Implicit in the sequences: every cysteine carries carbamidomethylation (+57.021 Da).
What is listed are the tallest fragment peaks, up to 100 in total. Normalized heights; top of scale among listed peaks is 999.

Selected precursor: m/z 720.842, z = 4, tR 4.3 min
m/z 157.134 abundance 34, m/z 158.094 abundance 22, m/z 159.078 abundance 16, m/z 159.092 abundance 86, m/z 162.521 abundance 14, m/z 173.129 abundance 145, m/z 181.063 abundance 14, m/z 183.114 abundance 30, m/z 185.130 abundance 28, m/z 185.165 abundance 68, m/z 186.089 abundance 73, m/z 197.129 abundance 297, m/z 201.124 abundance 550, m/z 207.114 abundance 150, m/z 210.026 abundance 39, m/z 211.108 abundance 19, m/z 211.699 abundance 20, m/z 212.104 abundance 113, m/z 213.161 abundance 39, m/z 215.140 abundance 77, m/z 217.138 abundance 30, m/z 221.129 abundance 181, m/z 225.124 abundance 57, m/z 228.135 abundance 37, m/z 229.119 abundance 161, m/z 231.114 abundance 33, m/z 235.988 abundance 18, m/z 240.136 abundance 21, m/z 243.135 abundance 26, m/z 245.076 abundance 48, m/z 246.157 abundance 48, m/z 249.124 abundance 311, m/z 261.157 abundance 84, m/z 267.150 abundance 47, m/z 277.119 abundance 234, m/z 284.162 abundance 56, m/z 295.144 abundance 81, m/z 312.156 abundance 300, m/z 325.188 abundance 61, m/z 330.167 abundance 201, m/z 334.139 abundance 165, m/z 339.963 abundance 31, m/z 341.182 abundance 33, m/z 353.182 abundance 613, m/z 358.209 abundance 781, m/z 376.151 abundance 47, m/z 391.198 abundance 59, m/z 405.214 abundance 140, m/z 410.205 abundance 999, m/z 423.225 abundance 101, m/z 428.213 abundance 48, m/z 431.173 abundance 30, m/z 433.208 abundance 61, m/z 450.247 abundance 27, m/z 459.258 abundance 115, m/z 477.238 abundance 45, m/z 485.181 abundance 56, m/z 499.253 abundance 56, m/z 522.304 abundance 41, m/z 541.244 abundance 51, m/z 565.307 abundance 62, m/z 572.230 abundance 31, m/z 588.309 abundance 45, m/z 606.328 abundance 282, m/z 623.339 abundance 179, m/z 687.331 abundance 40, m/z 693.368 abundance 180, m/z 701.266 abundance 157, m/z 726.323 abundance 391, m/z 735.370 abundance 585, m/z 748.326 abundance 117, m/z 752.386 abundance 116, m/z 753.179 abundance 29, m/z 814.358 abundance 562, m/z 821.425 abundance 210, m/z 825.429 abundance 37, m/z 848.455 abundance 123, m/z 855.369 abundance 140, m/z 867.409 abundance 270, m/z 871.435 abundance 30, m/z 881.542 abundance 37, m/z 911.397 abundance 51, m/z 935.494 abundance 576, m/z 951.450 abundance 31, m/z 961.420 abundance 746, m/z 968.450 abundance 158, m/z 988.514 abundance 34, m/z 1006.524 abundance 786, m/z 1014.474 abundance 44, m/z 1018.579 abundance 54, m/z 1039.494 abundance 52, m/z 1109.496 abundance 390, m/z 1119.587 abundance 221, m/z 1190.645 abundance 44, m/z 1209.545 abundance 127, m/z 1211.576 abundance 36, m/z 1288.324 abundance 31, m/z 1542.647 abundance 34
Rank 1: FEGVFFAIGAHPYDVESFDESLFEK
Conf.: highly likely
Mods: none | Calculated monoisotopic mass: 2879.3330 Da | Matched intensity: 11% | Backbone bonds with an ion: 8 of 24 | Measured neutral mass: 2879.339 Da
Fragment annotation: [(423.225, "y3"), (623.339, "y5"), (752.386, "y6"), (867.409, "y7"), (1014.474, "y8"), (277.119, "b2"), (334.139, "b3"), (433.208, "b4"), (405.214, "y3-18"), (249.124, "a2")]

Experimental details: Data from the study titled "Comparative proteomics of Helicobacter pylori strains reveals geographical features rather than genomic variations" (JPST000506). The sample: organism: Helicobacter pylori. The proteins underwent trypsin digestion.